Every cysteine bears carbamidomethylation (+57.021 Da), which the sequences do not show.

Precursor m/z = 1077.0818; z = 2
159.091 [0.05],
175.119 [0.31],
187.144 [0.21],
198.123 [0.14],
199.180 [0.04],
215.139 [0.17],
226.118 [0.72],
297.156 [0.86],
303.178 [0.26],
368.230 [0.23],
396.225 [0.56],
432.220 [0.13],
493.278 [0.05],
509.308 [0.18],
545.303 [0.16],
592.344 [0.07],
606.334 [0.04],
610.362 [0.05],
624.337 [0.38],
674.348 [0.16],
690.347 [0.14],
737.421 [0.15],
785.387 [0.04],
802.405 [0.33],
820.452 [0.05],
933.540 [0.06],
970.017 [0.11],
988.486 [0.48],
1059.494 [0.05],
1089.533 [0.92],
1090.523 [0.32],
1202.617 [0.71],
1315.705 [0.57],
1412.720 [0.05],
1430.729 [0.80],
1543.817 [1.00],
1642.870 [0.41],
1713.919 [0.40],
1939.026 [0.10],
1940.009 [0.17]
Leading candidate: TIPQAVLDLLTWQELEQR
Reliability: very high
Modifications: none
Formula: C97H157N25O30
Bonds covered: 15 of 17
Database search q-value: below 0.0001
Protein match: E3 ubiquitin-protein ligase HECTD3 (DPMN_089895, A0A9D4KXM8)
Residues: 657-674
Organism: Dreissena polymorpha
Observed mass: 2152.149 Da
Order not shown by the fragments: T1-I2, P3-Q4
Labelled peaks:
Imm-W: 159.091
y1: 175.119
a2: 187.144
internal PQ-CO: 198.123
b2: 215.139
internal PQ: 226.118
internal PQA: 297.156
y2: 303.178
internal PQAV: 396.225
y3: 432.220
b5-H2O: 493.278
internal PQAVL: 509.308
y4: 545.303
b6-H2O: 592.344
b6: 610.362
internal PQAVLD: 624.337
y5: 674.348
y6-NH3: 785.387
y6: 802.405
b8-H2O: 820.452
b9-H2O: 933.540
y16++: 970.017
y7: 988.486
y8: 1089.533
y9: 1202.617
y10: 1315.705
y11-H2O: 1412.720
y11: 1430.729
y12: 1543.817
y13: 1642.870
y14: 1713.919
y16: 1939.026

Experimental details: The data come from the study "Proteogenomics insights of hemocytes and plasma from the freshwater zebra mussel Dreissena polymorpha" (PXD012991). The sample originates from Dreissena polymorpha. The protease used was trypsin. Spectra were acquired on Q Exactive.